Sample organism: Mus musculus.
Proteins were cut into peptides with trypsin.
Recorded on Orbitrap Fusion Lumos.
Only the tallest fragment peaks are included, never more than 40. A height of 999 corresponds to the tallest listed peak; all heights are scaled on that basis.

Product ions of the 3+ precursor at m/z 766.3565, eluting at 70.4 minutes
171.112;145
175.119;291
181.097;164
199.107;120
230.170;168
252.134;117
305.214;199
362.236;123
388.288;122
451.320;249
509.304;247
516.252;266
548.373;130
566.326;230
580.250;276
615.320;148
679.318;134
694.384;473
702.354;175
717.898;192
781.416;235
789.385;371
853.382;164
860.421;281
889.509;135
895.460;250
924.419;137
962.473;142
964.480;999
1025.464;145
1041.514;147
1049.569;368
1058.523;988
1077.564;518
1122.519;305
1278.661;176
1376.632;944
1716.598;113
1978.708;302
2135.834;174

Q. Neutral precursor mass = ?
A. M = (m/z − 1.00728) × 3 = 2296.048 Da.

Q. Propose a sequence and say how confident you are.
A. [TMTpro]-GFGQSNS[Phospho]LPTASSVGSGM[Oxidation]GR, 99%

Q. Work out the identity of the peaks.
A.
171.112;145 internal PT-CO
175.119;291 y(1)
181.097;164 internal PT-H2O
199.107;120 internal PT
230.170;168 unknown
252.134;117 unknown
305.214;199 tag ion
362.236;123 b(1)
388.288;122 unknown
451.320;249 unknown
509.304;247 b(2)
516.252;266 y(6)-CH4SO
548.373;130 unknown
566.326;230 b(3)
580.250;276 y(6)
615.320;148 y(7)-CH4SO
679.318;134 y(7)
694.384;473 b(4)
702.354;175 y(8)-CH4SO
717.898;192 unknown
781.416;235 b(5)
789.385;371 y(9)-CH4SO
853.382;164 y(9)
860.421;281 y(10)-CH4SO
889.509;135 unknown
895.460;250 b(6)
924.419;137 y(10)
962.473;142 unknown
964.480;999 b(7)-H3PO4
1025.464;145 y(11)
1041.514;147 unknown
1049.569;368 unknown
1058.523;988 y(12)-CH4SO
1077.564;518 b(8)-H3PO4
1122.519;305 y(12)
1278.661;176 unknown
1376.632;944 unknown
1716.598;113 unknown
1978.708;302 unknown
2135.834;174 unknown